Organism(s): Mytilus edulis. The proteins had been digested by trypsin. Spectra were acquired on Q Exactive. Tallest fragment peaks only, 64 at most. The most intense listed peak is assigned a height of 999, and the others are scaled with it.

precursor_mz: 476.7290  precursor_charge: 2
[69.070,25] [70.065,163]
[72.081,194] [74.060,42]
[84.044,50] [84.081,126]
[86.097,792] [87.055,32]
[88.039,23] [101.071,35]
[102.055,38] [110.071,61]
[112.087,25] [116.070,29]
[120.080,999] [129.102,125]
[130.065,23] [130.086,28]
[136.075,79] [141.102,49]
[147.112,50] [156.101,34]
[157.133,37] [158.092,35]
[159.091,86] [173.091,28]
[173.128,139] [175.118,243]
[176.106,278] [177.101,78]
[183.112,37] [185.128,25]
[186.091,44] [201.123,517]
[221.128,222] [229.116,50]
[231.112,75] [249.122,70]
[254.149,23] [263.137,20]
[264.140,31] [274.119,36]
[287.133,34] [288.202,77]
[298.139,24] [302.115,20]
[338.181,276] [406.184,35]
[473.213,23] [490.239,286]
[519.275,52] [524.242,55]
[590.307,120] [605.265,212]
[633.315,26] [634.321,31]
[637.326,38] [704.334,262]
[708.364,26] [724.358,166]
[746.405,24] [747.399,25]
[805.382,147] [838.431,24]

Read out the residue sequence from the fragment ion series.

Precursor m/z 476.7290, charge 2+, neutral mass 951.443 Da.

y ladder, read from the C-terminal end, beginning with water plus a proton (19.018):
y1 175.118: +156.100 = R
y3 490.239: +315.121 = possibly E + W
y4 605.265: +115.026 = D
y5 704.334: +99.069 = V
y6 805.382: +101.048 = T
From the final y ion to the whole peptide (MH+): 147.07 = F

The steps fix FTVD[315.121]R, where a mass stands for residues that they leave open.

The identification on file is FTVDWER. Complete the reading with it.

WE accounts for the 315.121 gap (calc. 315.122).
Calculated mass 951.445 Da; observed 951.443 Da.

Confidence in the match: almost certain, 99%
Peak identities: y1 at 175.12 | y3 at 490.24 | y4 at 605.27 | y5 at 704.33 | y6 at 805.38 | b2 at 249.12 | y1-NH3 at 158.09 | y2-NH3 at 287.13 | y3-NH3 at 473.21 | b2-H2O at 231.11 | a2 at 221.13 | int TV-CO at 173.13 | int TV-H2O at 183.11 | int TV at 201.12 | int DW-CO at 274.12 | int DW at 302.12 | imm. V at 72.08 | imm. T at 74.06 | imm. E-H2O at 84.04 | imm. D at 88.04 | imm. E at 102.06 | imm. R-NH3 at 112.09 | imm. F at 120.08 | imm. W at 159.09